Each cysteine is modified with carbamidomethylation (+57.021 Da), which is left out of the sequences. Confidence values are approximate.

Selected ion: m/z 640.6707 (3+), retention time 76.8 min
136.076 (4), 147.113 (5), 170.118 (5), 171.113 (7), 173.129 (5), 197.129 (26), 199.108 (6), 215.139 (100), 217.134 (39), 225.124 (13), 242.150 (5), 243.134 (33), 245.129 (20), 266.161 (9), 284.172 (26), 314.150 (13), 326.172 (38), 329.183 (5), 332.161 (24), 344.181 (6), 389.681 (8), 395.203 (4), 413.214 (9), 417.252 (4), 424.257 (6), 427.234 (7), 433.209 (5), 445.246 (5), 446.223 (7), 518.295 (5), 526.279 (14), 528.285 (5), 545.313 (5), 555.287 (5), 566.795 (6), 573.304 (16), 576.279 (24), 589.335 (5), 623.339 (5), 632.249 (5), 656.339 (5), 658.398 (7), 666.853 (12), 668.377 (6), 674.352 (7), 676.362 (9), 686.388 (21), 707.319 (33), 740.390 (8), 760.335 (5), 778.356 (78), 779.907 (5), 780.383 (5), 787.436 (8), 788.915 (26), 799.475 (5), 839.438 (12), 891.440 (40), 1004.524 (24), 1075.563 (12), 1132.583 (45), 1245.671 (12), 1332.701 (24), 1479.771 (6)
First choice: EITPFSLGALIAMYEHK 99%
Modified residues: none; Mass error: +2.1 ppm; Species: Photorhabdus laumondii
Peak assignments: Y immonium (136.076), y1 (147.113), LG internal (171.113), TP internal (199.108), a2 (215.139), PF-CO internal (217.134), b2-H2O (225.124), LGA internal (242.150), b2 (243.134), PF internal (245.129), y2-H2O (266.161), y2 (284.172), PFS-H2O internal (314.150), b3-H2O (326.172), SLGA internal (329.183), PFS internal (332.161), b3 (344.181), y6^2 (389.681), y3-H2O (395.203), y3 (413.214), TPFS internal (433.209), PFSL internal (445.246), y7^2 (446.223), y14^3 (526.279), y10^2 (566.795), PFSLGA internal (573.304), y4 (576.279), y11^2 (623.339), y12^2 (666.853), y5 (707.319), y13^2 (740.390), y6 (778.356), y14-H2O^2 (779.907), y14^2 (788.915), y15^2 (839.438), y7 (891.440), y8 (1004.524), y9 (1075.563), y10 (1132.583), y11 (1245.671), y12 (1332.701), y13 (1479.771)

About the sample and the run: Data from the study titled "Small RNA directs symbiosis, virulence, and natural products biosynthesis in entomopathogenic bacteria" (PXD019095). Source organism: Photorhabdus laumondii. Proteolysis was carried out with trypsin. Which instrument? Q Exactive.